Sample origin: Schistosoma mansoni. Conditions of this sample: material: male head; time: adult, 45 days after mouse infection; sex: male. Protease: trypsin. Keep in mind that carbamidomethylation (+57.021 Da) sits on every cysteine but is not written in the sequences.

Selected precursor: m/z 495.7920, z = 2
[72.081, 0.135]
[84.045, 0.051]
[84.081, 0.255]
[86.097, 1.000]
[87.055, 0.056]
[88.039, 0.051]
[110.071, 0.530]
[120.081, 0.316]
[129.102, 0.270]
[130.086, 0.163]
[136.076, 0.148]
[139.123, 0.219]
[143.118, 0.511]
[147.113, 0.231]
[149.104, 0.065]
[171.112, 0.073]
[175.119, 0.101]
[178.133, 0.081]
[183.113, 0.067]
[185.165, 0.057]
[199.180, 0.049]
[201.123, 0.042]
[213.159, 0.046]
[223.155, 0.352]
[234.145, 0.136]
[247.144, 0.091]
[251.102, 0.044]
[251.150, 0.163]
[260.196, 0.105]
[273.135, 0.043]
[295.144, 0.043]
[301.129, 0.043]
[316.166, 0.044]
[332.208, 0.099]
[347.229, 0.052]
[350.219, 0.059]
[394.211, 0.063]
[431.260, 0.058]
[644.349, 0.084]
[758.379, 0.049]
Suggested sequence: HIVFFLSK, probability 99%
PTMs: none
Theoretical neutral mass: 989.5698 Da
Share of listed intensity explained: 70%
Bonds covered: 5 of 7
Assignments: 72.081: imm. V | 84.081: imm. K-NH3 | 86.097: imm. L/I | 110.071: imm. H | 120.081: imm. F | 129.102: y1-H2O | 130.086: y1-NH3 | 147.113: y1 | 183.113: int LS-H2O | 185.165: int IV-CO | 201.123: int LS | 213.159: int IV | 223.155: a2 | 234.145: y2 | 247.144: int VF | 251.150: b2 | 295.144: int FF | 332.208: b3-H2O | 347.229: y3 | 350.219: b3 | 394.211: int VFF | 644.349: b5